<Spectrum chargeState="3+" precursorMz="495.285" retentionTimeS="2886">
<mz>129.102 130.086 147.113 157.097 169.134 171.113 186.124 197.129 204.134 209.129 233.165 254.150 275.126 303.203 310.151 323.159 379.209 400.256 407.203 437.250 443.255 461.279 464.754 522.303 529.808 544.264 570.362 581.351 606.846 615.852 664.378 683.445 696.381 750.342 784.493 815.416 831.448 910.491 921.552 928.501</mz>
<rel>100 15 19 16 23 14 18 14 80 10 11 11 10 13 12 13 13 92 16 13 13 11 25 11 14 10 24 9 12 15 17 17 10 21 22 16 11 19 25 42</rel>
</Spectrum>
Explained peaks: 147.11 [y1], 204.13 [y2], 303.20 [y3], 400.26 [y4], 570.36 [y6], 683.45 [y7], 784.49 [y8], 921.55 [y9], 461.28 [y9²⁺], 529.81 [y10²⁺], 615.85 [y12²⁺], 664.38 [y13²⁺], 443.26 [y13³⁺], 157.10 [b1], 254.15 [b2], 130.09 [y1-NH3], 186.12 [y2-H2O], 606.85 [y12-H2O²⁺], 129.10 [a1], 169.13 [int PV-CO], 171.11 [int LG], 197.13 [int PV], 275.13 [int HH], 310.15 [int TAH], 407.20 [int PTAH], 544.26 [int PTAHH]
Matches:
#1 [+43.0058]-LPTAHHTLGLPVGK (almost certain)
Modifications: carbamylation on the N-terminus
Chemical formula: C67H110N20O18
Bonds covered: 11 of 13
Protein match: NADH-cytochrome b5 reductase 1 (CYB5R1, Q9UHQ9)
Species: Homo sapiens
Order taken from the database: T3-A4, G9-L10

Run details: The sample comes from Homo sapiens. Sample details: clinical group: histologically normal; time: adult; material: CD4+ T cells; extract: basic reversed-phase peptide fractionation; method: basic reversed-phase fractionation, LTQ Orbitrap Elite; fraction: 13. Acquired with HCD fragmentation.